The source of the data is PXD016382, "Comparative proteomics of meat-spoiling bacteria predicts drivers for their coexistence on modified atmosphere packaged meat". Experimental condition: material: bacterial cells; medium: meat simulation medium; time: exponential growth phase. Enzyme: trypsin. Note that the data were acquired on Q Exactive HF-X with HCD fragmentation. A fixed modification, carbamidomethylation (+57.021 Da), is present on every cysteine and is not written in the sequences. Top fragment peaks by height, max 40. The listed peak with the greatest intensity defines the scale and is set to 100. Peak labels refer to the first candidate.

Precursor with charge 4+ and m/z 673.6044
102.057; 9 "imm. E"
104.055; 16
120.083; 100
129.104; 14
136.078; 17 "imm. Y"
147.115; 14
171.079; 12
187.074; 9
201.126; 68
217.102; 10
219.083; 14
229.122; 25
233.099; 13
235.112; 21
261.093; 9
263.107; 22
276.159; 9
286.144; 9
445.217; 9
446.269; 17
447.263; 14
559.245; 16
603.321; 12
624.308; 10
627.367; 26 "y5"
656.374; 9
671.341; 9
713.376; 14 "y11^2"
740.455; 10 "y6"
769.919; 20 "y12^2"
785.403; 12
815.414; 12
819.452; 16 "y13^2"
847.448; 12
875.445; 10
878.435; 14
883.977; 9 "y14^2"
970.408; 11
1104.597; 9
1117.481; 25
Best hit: AHNIATDTTEVLEQYHQLPIQNR
Estimated confidence: fairly high
Alternatives: nothing close
PTMs: none | Formula: C116H183N35O39 | Intensity explained: 18% | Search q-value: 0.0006 | Source protein: CCA-adding enzyme (cca, A0A1D2KUV8) | Residues: 317-339 | Neutral mass: 2690.388 Da | Order not fixed by the main ion series: A1-T9, E13-Q17, P19-R23